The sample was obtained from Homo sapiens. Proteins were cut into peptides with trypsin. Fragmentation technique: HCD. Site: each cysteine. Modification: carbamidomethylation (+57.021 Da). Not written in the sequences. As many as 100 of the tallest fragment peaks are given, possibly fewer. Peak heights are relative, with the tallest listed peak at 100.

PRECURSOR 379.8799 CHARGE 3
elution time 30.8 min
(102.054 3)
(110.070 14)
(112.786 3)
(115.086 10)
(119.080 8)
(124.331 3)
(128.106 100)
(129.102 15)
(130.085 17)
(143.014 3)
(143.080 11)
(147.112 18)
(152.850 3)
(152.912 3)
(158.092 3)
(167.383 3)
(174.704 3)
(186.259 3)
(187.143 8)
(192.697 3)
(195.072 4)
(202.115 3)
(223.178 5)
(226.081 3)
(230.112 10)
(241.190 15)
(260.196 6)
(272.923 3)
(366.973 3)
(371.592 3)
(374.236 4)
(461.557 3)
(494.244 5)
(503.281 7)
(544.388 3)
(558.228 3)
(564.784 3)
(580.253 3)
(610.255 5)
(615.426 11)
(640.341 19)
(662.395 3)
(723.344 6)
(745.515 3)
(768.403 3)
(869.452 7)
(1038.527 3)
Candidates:
1. (ac)-LLTQHENIK [secure]
Monoisotopic mass: 1136.6190 Da
Error: -1.0 ppm
Explained intensity: 63%
Backbone bonds with an ion: 7 of 8
Protein match: Spectrin beta chain, non-erythrocytic 1 (SPTBN1, Q01082)
Measured neutral mass: 1136.618 Da
Order taken from the database: L1-L2
Peaks accounted for: a1 (128.106) | y5 (640.341) | y1 (147.112) | y1-NH3 (130.085) | y1-H2O (129.102) | a2 (241.190) | imm(H) (110.070) | TQ internal (230.112) | y7 (869.452) | y4 (503.281) | y2 (260.196) | y3 (374.236) | y6 (768.403) | imm(E) (102.054)